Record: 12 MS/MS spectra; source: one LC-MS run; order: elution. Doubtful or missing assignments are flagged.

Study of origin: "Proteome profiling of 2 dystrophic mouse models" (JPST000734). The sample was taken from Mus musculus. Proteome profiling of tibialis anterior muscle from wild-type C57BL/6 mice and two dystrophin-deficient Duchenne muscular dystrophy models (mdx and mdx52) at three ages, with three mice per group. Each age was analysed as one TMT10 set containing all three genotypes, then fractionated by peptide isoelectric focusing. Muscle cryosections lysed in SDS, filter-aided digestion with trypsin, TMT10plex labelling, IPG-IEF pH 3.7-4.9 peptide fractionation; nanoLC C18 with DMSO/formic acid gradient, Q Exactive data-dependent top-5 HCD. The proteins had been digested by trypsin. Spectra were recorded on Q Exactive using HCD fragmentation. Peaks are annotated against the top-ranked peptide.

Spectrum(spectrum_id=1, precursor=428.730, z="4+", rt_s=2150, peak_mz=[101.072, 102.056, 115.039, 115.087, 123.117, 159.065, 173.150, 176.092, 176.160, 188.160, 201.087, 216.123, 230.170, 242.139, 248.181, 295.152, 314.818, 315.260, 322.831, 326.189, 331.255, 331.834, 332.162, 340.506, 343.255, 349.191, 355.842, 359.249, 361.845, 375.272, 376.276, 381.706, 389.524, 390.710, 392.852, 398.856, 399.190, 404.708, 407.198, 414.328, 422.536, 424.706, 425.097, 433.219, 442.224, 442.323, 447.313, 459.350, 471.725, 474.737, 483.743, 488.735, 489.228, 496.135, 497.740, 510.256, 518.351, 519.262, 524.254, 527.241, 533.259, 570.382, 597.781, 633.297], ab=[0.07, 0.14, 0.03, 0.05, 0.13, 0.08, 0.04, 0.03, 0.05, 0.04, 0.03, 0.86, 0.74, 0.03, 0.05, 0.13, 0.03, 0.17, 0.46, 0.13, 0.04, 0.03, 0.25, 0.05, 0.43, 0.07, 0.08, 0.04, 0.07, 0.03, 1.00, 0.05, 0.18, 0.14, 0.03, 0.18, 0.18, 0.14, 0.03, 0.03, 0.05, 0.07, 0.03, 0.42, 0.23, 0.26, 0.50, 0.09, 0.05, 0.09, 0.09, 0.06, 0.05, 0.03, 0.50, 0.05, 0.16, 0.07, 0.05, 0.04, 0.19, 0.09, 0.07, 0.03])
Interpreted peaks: y1 +K(tmt) at 376.276, y2 +A at 447.313, y3 +A at 518.351, b1 +(tmt)-I at 343.255, b2 +V at 442.323, b3 +Q at 570.382, y1-NH3 at 359.249, y8-H2O^2+ at 527.241, a1 at 315.260, a2 at 414.328, internal AE(ca)GE at 425.097, Imm-Q at 101.072, Imm-E at 102.056, tag ion at 230.170
Shortlist:
#1 (tmt)-IVQAEGEAEAAK(tmt) with a calcium ion in place of two protons (+37.947 Da) (unlocalised), probability 0.90
Neutral mass: 1710.891 Da

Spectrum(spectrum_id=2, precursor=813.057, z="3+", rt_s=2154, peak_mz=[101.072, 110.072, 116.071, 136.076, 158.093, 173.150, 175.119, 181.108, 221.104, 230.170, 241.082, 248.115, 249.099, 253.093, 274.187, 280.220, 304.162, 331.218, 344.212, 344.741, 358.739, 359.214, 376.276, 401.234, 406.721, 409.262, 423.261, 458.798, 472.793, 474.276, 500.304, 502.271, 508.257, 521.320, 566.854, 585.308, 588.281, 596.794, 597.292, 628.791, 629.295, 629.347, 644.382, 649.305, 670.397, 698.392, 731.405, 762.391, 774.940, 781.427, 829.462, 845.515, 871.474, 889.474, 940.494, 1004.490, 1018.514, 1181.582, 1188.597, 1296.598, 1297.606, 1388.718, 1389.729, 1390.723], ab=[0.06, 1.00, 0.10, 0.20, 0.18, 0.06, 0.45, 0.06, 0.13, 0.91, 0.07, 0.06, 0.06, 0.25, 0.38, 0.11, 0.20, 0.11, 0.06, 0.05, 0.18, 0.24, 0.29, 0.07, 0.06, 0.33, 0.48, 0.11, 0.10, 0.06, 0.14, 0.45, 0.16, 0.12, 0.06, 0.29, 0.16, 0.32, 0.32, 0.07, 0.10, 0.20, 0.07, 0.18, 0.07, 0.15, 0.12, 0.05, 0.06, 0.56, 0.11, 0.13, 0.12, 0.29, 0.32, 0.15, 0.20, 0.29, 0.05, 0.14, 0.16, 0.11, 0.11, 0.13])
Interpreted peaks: y1 +R at 175.119, y2 +V at 274.187, y6 at 731.405, y8 +SA at 889.474, y9 +E at 1018.514, y10 +Y at 1181.582, y11 +D at 1296.598, b1 +(tmt)-E at 359.214, b2 +E(me) at 502.271, b3 +M(ox) at 649.305, b4 +L at 762.391, b6 +NQ at 1004.490, b8^2+ +HD at 628.791, y1-NH3 at 158.093, b3-CH4SO at 585.308, b4-CH4SO at 698.392, b6-CH4SO at 940.494, a1 at 331.218, a2 at 474.276, Imm-Q at 101.072, Imm-H at 110.072, Imm-Y at 136.076, tag ion at 230.170, b8^2+ isotope at 629.295, y11 isotope at 1297.606
Shortlist:
#1 (tmt)-EE(me)M(ox)LNQHDYESASLQEVR, probability 0.90
Modified residues: a TMT 6/10/11-plex tag on the N-terminus, methylation on E2 and oxidation on M3
Formula: C99[13C]4H162N27[15N]O38S
Monoisotopic mass: 2436.1430 Da
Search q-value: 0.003
Neutral mass: 2436.149 Da

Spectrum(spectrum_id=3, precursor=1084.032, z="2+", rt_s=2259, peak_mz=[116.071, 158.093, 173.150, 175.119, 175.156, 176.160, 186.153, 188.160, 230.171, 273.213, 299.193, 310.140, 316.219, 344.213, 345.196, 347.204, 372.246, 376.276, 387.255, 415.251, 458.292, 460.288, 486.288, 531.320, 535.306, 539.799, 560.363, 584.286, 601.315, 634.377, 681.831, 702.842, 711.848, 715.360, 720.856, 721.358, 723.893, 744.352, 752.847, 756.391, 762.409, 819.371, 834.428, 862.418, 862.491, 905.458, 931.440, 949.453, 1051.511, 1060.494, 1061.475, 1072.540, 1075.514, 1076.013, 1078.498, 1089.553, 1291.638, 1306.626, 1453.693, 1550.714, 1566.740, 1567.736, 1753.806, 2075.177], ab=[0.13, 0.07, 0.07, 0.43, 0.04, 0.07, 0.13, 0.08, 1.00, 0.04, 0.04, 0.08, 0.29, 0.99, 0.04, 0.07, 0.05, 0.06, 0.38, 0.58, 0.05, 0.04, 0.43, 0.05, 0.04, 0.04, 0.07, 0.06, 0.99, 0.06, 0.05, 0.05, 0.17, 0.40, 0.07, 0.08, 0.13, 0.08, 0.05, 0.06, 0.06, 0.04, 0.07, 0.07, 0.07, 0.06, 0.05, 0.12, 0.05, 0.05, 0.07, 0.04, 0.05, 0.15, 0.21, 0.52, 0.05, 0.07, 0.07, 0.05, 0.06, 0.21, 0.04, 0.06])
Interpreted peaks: y1 +R at 175.119, y3 +TA at 347.204, y4 +I at 460.288, y5 +A at 531.320, y8 +SSG at 762.409, y11 +PSE(me) at 1089.553, y15 at 1566.740, b1 +(tmt)-N at 344.213, b2 +A at 415.251, b3 +A at 486.288, b4 +D at 601.315, b5 +N at 715.360, b6 +F at 862.418, b7 +S at 949.453, b8 +E at 1078.498, y1-NH3 at 158.093, b4-NH3 at 584.286, b7-H2O at 931.440, b8-H2O at 1060.494, b8-NH3 at 1061.475, a1 at 316.219, a2 at 387.255, a3 at 458.292, a6 at 834.428, prec-NH3^2+ at 1075.514, tag ion at 230.171
Shortlist:
#1 (tmt)-NAADNFSEPSE(me)SSGAITAR, probability 0.90
Modified residues: a TMT 6/10/11-plex tag on the N-terminus and methylation on E11
Formula: C87[13C]4H144N25[15N]O35
Monoisotopic mass: 2166.0392 Da
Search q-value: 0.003
Neutral mass: 2166.049 Da

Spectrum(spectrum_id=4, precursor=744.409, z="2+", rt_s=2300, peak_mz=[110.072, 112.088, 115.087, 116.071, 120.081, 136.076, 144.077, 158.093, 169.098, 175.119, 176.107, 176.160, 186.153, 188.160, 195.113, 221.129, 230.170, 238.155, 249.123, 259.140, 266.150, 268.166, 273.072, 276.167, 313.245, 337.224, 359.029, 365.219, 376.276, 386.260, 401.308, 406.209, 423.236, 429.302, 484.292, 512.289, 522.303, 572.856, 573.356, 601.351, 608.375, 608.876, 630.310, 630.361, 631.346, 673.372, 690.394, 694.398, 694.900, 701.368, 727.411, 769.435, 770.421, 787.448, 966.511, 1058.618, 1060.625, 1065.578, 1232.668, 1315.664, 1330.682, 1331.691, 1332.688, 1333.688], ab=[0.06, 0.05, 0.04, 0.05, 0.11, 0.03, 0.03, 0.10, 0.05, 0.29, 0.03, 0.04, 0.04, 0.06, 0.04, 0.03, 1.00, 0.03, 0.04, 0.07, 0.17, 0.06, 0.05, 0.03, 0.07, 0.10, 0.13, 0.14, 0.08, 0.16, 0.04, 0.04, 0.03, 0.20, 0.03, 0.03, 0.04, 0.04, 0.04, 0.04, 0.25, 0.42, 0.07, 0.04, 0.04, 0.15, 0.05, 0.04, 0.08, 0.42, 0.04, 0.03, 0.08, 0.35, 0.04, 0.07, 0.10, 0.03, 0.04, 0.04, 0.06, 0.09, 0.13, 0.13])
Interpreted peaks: y1 +R at 175.119, y2 +T at 276.167, y3 +F at 423.236, y4 +V at 522.303, y6 +PA at 690.394, y7 +P at 787.448, b4 at 701.368, b7 +PPA at 966.511, b8 +V at 1065.578, y1-NH3 at 158.093, y2-NH3 at 259.140, y3-NH3 at 406.209, y6-NH3 at 673.372, y7-H2O at 769.435, y7-NH3 at 770.421, internal PPA at 266.150, internal PAV at 268.166, internal PPAV at 365.219, internal PPAVF at 512.289, Imm-R-NH3 at 112.088, Imm-F at 120.081, tag ion at 230.170
Shortlist:
#1 (tmt)-GDAK(succ)PPAVFTR, probability 0.90
Modified residues: a TMT 6/10/11-plex tag on the N-terminus and succinylation on K4
Formula: C64[13C]4H107N16[15N]O20
Monoisotopic mass: 1486.7983 Da
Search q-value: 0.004
Neutral mass: 1486.803 Da

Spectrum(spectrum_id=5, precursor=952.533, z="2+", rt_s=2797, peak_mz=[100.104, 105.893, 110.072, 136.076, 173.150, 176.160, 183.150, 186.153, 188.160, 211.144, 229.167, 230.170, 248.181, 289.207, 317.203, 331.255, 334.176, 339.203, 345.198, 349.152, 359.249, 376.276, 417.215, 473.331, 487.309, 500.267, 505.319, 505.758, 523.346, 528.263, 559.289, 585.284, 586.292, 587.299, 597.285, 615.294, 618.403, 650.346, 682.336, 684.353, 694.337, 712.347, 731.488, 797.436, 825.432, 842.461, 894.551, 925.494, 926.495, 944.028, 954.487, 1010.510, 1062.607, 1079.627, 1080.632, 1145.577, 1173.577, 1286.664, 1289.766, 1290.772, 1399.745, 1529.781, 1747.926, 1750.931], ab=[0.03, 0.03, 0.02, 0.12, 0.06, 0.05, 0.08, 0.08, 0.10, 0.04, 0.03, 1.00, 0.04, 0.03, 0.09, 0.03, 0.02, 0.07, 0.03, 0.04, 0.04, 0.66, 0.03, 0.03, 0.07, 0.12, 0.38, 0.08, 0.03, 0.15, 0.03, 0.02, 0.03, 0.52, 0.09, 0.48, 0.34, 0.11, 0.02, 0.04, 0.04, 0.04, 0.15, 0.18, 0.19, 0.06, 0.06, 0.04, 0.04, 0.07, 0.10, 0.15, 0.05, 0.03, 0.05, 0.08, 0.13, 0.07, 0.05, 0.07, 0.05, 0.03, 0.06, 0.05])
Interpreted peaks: y1 +K(tmt) at 376.276, y2 +E at 505.319, y3 +I at 618.403, y4 +I at 731.488, y5 +Y at 894.551, y7 +QG at 1079.627, y9 +PI at 1289.766, b1 +(tmt)-S at 317.203, b4 +D(-h2o)GG at 528.263, b5 +S at 615.294, b6 +P at 712.347, b7 +I at 825.432, b9 +QG at 1010.510, b10 +Y at 1173.577, b11 +I at 1286.664, b12 +I at 1399.745, y1-NH3 at 359.249, y2-H2O at 487.309, y7-NH3 at 1062.607, b5-H2O at 597.285, b6-H2O at 694.337, a1 at 289.207, a4 at 500.267, a5 at 587.299, a6 at 684.353, a7 at 797.436, a10 at 1145.577, internal PI-CO at 183.150, internal PI at 211.144, internal GYI at 334.176, internal PIQ at 339.203, internal QGY at 349.152, internal PIQGY at 559.289, Imm-Y at 136.076, tag ion at 230.170, y9 isotope at 1290.772
Shortlist:
#1 (tmt)-SD(-h2o)GGSPIQGYIIEK(tmt), probability 0.85
Modified residues: a TMT 6/10/11-plex tag on the N-terminus, dehydration on D2 and a TMT 6/10/11-plex tag on K14
Formula: C80[13C]8H140N18[15N]2O26
Monoisotopic mass: 1903.0457 Da
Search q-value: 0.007
Neutral mass: 1903.051 Da

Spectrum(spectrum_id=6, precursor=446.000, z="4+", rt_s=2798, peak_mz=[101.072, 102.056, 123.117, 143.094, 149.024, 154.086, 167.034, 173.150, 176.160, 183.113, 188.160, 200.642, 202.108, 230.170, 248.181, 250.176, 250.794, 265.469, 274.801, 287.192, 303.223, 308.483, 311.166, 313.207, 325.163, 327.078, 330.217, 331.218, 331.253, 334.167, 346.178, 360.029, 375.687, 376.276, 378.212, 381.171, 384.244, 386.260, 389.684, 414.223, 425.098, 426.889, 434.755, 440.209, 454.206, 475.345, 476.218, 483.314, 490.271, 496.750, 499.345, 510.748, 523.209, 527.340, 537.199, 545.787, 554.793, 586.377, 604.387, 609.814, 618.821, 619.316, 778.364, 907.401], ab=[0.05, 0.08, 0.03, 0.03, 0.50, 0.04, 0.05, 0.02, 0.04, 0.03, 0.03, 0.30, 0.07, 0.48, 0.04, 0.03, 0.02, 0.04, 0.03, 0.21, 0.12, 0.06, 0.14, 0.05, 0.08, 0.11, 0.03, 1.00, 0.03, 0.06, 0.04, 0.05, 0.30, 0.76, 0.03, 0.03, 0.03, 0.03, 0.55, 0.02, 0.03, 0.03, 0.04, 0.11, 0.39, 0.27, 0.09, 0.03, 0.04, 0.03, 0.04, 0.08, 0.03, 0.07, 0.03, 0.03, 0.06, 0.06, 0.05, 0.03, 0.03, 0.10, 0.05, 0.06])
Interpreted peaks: y1 +K(tmt) at 376.276, y2 +V at 475.345, y4^2+ +IE(ca) at 378.212, y5^2+ +I at 434.755, b1 +(tmt)-T at 331.218, b3 +PV at 527.340, y6-H2O^2+ at 490.271, y7-H2O^2+ at 554.793, y8-H2O^2+ at 618.821, y8-NH3^2+ at 619.316, a1 at 303.223, a3 at 499.345, internal EIIE(ca) at 523.209, Imm-Q at 101.072, Imm-E at 102.056, tag ion at 230.170
Shortlist:
#1 (tmt)-TPVQEEIIEVK(tmt) with a calcium ion in place of two protons (+37.947 Da) (unlocalised), probability 0.90
Neutral mass: 1779.971 Da

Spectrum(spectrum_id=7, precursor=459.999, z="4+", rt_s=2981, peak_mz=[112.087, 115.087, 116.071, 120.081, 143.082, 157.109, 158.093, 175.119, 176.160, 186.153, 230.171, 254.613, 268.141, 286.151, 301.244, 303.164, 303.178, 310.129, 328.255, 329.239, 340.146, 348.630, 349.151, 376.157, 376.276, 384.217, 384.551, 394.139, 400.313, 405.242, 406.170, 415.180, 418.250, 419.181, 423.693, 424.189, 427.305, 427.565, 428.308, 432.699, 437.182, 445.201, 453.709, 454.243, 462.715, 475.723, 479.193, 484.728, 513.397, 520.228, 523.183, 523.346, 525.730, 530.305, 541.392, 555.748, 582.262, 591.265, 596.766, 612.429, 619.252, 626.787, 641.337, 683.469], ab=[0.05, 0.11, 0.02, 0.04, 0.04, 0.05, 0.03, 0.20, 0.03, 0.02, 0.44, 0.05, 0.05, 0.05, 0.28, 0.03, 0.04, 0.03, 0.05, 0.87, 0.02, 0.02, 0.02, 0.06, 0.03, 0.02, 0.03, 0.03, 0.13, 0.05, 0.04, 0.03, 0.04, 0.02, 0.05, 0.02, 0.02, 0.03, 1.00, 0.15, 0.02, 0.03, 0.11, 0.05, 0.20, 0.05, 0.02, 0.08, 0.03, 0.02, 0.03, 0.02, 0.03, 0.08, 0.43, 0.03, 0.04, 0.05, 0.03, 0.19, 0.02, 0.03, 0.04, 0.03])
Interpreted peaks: y1 +R at 175.119, y2 +Q at 303.178, y5 +AGV at 530.305, y6^2+ +E(ca) at 349.151, y9^2+ +LGT at 484.728, b1 +(tmt)-V at 329.239, b2 +V at 428.308, b3 +L at 541.392, b4 +A at 612.429, b5 +A at 683.469, y1-H2O at 157.109, y1-NH3 at 158.093, y2-NH3 at 286.151, y6-H2O^2+ at 340.146, y8-H2O^2+ at 419.181, y9-H2O^2+ at 475.723, a1 at 301.244, a2 at 400.313, a3 at 513.397, internal AA-CO at 115.087, internal AA at 143.082, Imm-R-NH3 at 112.087, tag ion at 230.171
Shortlist:
#1 (tmt)-VVLAAADLGTEAGVQR, carrying a calcium ion in place of two protons (+37.947 Da) at an undetermined site, probability 0.90
Neutral mass: 1835.967 Da

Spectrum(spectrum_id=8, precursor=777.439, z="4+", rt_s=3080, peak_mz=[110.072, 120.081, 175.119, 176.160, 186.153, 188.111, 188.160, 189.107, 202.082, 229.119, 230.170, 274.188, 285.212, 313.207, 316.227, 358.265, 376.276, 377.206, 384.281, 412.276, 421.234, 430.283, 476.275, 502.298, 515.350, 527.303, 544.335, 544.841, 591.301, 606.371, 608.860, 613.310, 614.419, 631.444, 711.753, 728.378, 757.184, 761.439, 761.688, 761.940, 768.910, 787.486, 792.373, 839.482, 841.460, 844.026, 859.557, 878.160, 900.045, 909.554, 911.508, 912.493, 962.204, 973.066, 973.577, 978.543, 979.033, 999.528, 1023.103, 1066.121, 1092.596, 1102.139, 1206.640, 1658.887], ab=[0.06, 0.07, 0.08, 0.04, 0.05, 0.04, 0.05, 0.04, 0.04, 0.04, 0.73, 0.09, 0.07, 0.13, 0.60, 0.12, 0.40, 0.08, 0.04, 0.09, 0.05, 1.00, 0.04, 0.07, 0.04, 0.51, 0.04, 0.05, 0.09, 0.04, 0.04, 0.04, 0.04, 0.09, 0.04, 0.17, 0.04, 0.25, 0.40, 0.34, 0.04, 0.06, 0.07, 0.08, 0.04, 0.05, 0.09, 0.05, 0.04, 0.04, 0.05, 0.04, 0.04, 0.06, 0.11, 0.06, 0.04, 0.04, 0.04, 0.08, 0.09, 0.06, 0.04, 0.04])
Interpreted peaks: y1 +K(tmt) at 376.276, y3 +VR at 631.444, y3^2+ at 316.227, y5 +VE at 859.557, y5^2+ at 430.283, y7^2+ +ID at 544.335, y8^2+ +E at 608.860, y9^2+ +K(tmt) at 787.486, y10^2+ +L at 844.026, y12^2+ +EE at 973.066, y14^2+ +SV at 1066.121, y18^3+ at 839.482, b1 +(tmt)-M(ox) at 377.206, b2 +V at 476.275, b3 +N(deam) at 591.301, b5 +SN at 792.373, y1-H2O at 358.265, y2-NH3 at 515.350, y3-NH3 at 614.419, y11-NH3^2+ at 900.045, b2-CH4SO at 412.276, b3-CH4SO at 527.303, b5-CH4SO at 728.378, b6-CH4SO at 841.460, b7-CH4SO at 912.493, b8-CH4SO at 999.528, prec-CH4SO^4+ at 761.439, tag ion at 230.170, prec-CH4SO^4+ isotope at 761.688, prec-CH4SO^4+ 2nd isotope at 761.940
Shortlist:
#1 (tmt)-M(ox)VN(deam)SNLASVEELK(tmt)EIDVEVRK(tmt), probability 0.95
Modified residues: a TMT 6/10/11-plex tag on the N-terminus, oxidation on M1, deamidation on N3, a TMT 6/10/11-plex tag on K13 and a TMT 6/10/11-plex tag on K21
Formula: C126[13C]12H235N30[15N]3O44S
Monoisotopic mass: 3105.7200 Da
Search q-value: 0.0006
Neutral mass: 3105.727 Da

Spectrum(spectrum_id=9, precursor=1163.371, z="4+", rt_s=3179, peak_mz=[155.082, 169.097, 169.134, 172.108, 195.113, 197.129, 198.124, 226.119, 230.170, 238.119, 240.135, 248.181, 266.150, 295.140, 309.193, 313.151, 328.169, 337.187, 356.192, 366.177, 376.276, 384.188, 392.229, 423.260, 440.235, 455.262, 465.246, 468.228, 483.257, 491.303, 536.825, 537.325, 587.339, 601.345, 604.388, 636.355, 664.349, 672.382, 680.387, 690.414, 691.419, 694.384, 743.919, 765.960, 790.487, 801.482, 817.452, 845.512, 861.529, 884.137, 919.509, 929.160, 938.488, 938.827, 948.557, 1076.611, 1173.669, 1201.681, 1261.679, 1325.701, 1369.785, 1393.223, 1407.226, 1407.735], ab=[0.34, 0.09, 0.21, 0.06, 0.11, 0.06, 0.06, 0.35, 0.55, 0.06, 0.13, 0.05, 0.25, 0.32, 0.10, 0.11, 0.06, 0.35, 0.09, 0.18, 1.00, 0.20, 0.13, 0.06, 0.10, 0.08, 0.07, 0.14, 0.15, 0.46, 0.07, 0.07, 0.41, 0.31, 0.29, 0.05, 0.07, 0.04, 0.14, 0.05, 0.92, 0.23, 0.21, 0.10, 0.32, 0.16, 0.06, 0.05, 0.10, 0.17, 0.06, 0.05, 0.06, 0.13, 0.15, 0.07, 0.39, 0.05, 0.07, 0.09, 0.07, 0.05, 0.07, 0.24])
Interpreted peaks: y1 +K(tmt) at 376.276, y2 +D at 491.303, y3 +L at 604.388, y4 +S at 691.419, y5 +V at 790.487, y6 +A at 861.529, y7 +S at 948.557, y9 +GA at 1076.611, y10 +P at 1173.669, y10^2+ at 587.339, y12 +PV at 1369.785, b3 +(tmt)-EK(tmt)E at 845.512, b3^2+ at 423.260, b5^2+ +VQ at 536.825, b6 +E at 1201.681, b6^2+ at 601.345, b7^2+ +W at 694.384, b8^2+ +V at 743.919, b9^2+ +F at 817.452, b16^2+ at 1325.701, b16^3+ at 884.137, b17^2+ +Y at 1407.226, b17^3+ at 938.488, internal PG at 155.082, internal PA at 169.097, internal PV-CO at 169.134, internal PP at 195.113, internal PV at 197.129, internal PGA at 226.119, internal PAA at 240.135, internal PPA at 266.150, internal PGAS at 313.151, internal MPV at 328.169, internal PPAA at 337.187, internal PGASA at 384.188, internal PPAAM at 468.228, internal PGASAV at 483.257, tag ion at 230.170, b5^2+ isotope at 537.325, b17^3+ isotope at 938.827, b17^2+ isotope at 1407.735
Shortlist:
#1 (tmt)-EK(tmt)EVQEWVFSEGEK(tmt)QEYPPAAMPVPGASAVSLDK(tmt) with an M+1 precursor, probability 0.70
#2 (tmt)-EK(tmt)EVQEWVFSEGEK(tmt)Q(deam)EYPPAAMPVPGASAVSLDK(tmt), probability 0.15
The extra dalton could be deamidation or an isotope peak.
Neutral mass: 4649.455 Da (M+1 peak)

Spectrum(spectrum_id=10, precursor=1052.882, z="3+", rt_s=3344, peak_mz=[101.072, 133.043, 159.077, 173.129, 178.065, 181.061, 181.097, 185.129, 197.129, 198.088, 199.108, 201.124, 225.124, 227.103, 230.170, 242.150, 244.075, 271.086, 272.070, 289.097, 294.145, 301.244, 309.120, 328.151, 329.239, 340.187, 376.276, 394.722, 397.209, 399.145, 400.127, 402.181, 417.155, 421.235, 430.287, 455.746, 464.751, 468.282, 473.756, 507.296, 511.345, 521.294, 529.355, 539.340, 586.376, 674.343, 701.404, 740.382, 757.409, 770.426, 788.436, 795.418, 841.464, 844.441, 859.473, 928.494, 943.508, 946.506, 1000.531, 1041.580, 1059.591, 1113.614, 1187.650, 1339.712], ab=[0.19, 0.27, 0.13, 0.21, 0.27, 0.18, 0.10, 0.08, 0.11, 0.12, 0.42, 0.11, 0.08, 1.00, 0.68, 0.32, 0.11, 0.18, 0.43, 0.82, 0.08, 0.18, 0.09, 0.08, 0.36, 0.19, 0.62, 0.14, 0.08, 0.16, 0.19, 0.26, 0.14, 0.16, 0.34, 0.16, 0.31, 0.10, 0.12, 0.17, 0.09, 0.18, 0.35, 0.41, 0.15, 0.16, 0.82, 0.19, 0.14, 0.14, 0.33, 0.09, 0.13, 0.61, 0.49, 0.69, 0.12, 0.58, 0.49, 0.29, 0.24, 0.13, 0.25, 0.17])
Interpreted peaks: y1 +K(tmt) at 376.276, y2 +Y at 539.340, y3 +W(diox) at 757.409, y4 +S at 844.441, y5 +V at 943.508, y6 +G at 1000.531, y7 +I at 1113.614, y9 +PE at 1339.712, b1 +(tmt)-V at 329.239, b2 +T at 430.287, b3 +V at 529.355, b4 +G at 586.376, b5 +D at 701.404, b6 +S at 788.436, b7 +A at 859.473, b8 +S at 946.506, b9 +L at 1059.591, b10 +Q at 1187.650, y3-NH3 at 740.382, b3-H2O at 511.345, b6-H2O at 770.426, b8-H2O at 928.494, b9-H2O at 1041.580, a1 at 301.244, internal SA at 159.077, internal TV-CO at 173.129, internal TP-H2O at 181.097, internal LA at 185.129, internal TP at 199.108, internal TV at 201.124, internal PE at 227.103, internal LQ at 242.150, internal QC(cam) at 289.097, internal TPE at 328.151, internal PEI at 340.187, internal PEIG at 397.209, internal LQC(cam) at 402.181, internal QC(cam)Q at 417.155, Imm-Q at 101.072, Imm-C(cam) at 133.043, tag ion at 230.170
Shortlist:
#1 (tmt)-VTVGDSASLQC(cam)QLAGTPEIGVSW(diox)YK(tmt), probability 0.90
Modified residues: a TMT 6/10/11-plex tag on the N-terminus, carbamidomethylation on C11, dioxidation on W23 and a TMT 6/10/11-plex tag on K25
Formula: C133[13C]8H224N32[15N]2O45S
Monoisotopic mass: 3155.6215 Da
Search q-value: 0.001
Neutral mass: 3155.624 Da

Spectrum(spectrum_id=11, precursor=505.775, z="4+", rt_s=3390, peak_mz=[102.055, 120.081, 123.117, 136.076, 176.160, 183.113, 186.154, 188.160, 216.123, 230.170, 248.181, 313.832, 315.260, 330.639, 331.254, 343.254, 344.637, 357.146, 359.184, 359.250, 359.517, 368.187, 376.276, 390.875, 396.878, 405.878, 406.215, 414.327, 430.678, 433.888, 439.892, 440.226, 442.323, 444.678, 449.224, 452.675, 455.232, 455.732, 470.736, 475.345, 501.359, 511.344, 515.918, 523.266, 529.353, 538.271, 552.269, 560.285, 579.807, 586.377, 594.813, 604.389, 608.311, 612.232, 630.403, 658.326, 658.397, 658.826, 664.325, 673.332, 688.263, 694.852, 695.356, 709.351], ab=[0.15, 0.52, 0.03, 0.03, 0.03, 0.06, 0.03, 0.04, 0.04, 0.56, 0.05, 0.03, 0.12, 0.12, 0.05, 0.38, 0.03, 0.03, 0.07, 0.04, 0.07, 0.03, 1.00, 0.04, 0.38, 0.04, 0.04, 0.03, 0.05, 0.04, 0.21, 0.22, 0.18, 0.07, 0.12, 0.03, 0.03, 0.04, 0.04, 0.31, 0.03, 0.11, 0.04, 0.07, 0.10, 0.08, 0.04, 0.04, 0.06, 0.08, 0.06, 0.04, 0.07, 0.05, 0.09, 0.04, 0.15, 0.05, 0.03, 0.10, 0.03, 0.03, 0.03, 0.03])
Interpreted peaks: y1 +K(tmt) at 376.276, y2 +V at 475.345, y3 +E at 604.389, y8^2+ at 608.311, b1 +(tmt)-L at 343.254, b2 +V at 442.323, b3 +S at 529.353, b4 +E at 658.397, y1-NH3 at 359.250, y3-H2O at 586.377, y9-NH3^2+ at 673.332, b3-H2O at 511.344, a1 at 315.260, a2 at 414.327, a3 at 501.359, a4 at 630.403, internal PYIE(ca)A at 612.232, Imm-E at 102.055, Imm-F at 120.081, Imm-Y at 136.076, tag ion at 230.170
Shortlist:
#1 (tmt)-LVSEFPYIEAEVK(tmt), carrying a calcium ion in place of two protons (+37.947 Da) at an undetermined site, probability 0.90
Neutral mass: 2019.071 Da

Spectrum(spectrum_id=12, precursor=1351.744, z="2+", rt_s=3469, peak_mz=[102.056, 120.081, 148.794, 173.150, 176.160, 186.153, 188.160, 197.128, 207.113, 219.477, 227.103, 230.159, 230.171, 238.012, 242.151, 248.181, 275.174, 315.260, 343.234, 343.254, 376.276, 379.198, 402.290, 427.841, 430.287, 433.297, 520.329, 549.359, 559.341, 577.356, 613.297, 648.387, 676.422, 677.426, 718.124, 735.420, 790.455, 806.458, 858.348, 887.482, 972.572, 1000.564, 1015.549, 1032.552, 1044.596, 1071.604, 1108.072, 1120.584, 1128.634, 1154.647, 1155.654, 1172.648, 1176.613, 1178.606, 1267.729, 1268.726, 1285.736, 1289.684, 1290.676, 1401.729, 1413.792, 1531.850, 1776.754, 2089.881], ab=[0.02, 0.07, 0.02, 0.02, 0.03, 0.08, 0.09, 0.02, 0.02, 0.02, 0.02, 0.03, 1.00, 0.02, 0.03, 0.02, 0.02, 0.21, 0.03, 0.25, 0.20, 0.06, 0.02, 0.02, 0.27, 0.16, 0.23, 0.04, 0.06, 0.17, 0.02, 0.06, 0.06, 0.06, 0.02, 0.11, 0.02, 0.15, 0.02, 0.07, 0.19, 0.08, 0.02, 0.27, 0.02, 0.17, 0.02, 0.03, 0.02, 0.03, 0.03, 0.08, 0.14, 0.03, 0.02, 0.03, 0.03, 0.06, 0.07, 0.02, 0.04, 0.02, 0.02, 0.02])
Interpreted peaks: y1 +K(tmt) at 376.276, y2 +G at 433.297, y3 +S at 520.329, y4 +Q at 648.387, y5 +S at 735.420, y6 +A at 806.458, y8 +PE at 1032.552, y10 +GS at 1176.613, y11 +L at 1289.684, b1 +(tmt)-I at 343.254, b2 +S at 430.287, b3 +F at 577.356, b4 +V at 676.422, b6 +D(-h2o)N at 887.482, b7 +I at 1000.564, b8 +A at 1071.604, b9 +T at 1172.648, b10 +L at 1285.736, b11 +Q at 1413.792, b3-H2O at 559.341, b9-H2O at 1154.647, b10-H2O at 1267.729, a1 at 315.260, a2 at 402.290, a3 at 549.359, a7 at 972.572, internal PE at 227.103, internal LQ at 242.151, Imm-E at 102.056, Imm-F at 120.081, tag ion at 230.171, b9-H2O isotope at 1155.654, b10-H2O isotope at 1268.726, y11 isotope at 1290.676
Shortlist:
#1 (tmt)-ISFVD(-h2o)NIATLQLGSPEASQSGK(tmt), probability 0.85
Modified residues: a TMT 6/10/11-plex tag on the N-terminus, dehydration on D5 and a TMT 6/10/11-plex tag on K22
Formula: C114[13C]8H198N28[15N]2O38
Monoisotopic mass: 2701.4692 Da
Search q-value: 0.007
Neutral mass: 2701.473 Da